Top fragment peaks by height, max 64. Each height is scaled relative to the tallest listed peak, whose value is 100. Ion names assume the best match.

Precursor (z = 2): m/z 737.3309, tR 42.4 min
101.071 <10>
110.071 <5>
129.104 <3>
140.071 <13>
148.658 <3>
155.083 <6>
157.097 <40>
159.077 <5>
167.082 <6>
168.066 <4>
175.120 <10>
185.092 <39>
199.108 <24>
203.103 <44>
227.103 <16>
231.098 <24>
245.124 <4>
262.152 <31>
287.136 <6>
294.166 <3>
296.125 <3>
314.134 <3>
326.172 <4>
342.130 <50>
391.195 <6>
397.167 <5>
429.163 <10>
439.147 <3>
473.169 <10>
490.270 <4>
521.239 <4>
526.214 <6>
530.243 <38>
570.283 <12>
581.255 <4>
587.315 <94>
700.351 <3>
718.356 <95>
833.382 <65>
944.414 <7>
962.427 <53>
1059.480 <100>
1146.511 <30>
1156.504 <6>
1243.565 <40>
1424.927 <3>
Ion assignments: 157.097 int(PS-28); 167.082 int(PS-18); 175.120 y1; 185.092 int(PS); 199.108 int(EP-28); 203.103 a2; 227.103 int(EP); 231.098 b2; 245.124 y2-17; 262.152 y2; 296.125 int(EPS-18); 314.134 int(EPS); 326.172 int(PVE); 342.130 int(PED); 391.195 y3; 429.163 int(SPED); 473.169 int(PEDM); 521.239 y9-18^2; 526.214 int(PSPED); 530.243 y9^2; 587.315 y5; 700.351 y6-18; 718.356 y6; 833.382 y7; 944.414 y8-18; 962.427 y8; 1059.480 y9; 1146.511 y10; 1243.565 y11
Suggested sequence: TEPSPEDMPVESR (very high)
PTMs: none
Molecular formula: C60H96N16O25S
Precursor mass error: +1.3 ppm
Share of listed intensity explained: 90%
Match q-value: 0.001
Neutral mass: 1472.647 Da

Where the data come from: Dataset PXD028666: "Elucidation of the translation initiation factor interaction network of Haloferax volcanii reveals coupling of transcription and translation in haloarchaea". Sampled organism(s): Haloferax volcanii. Sample conditions: material: cytoplasmic extract, nickel affinity eluate; extract: His6-tag co-affinity isolation, tryptic digest. The protein sample was treated with trypsin for digestion. The mass spectrometer used was LTQ Orbitrap Velos, with HCD as the fragmentation method.